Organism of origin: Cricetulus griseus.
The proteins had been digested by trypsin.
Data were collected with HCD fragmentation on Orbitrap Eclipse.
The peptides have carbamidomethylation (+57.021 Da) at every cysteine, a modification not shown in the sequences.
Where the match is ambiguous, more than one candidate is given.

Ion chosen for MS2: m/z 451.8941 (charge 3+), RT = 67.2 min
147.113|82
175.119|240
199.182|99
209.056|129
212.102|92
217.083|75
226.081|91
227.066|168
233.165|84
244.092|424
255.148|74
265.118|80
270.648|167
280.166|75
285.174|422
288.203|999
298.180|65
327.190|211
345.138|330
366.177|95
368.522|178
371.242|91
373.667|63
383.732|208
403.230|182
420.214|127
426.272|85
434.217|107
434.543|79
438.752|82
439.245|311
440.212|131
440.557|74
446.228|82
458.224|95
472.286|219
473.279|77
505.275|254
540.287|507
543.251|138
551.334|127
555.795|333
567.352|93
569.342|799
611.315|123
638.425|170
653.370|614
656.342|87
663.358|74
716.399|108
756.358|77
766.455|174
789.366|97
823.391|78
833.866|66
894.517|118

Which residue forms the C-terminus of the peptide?
R (arginine).

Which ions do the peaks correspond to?
y1 at 175.119; int TD at 217.083; b2-H2O at 226.081; b2-NH3 at 227.066; b2 at 244.092; y4(2+) at 270.648; y2 at 288.203; y5(2+) at 327.190; b3 at 345.138; int LHD at 366.177; y6(2+) at 383.732; y3 at 403.230; y7-H2O(2+) at 438.752; y7-NH3(2+) at 439.245; int TDQI at 458.224; y8(2+) at 505.275; y4 at 540.287; y9(2+) at 555.795; y10-NH3(2+) at 611.315; y5 at 653.370; y6 at 766.455; y7 at 894.517

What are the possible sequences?
1) DQTDQILHDIR (99%)
Probably co-isolated: VLKPTVFPTVPR (3+, m/z 451.95): y3 at 371.242; y4 at 472.286; y5 at 569.342; b6 at 638.425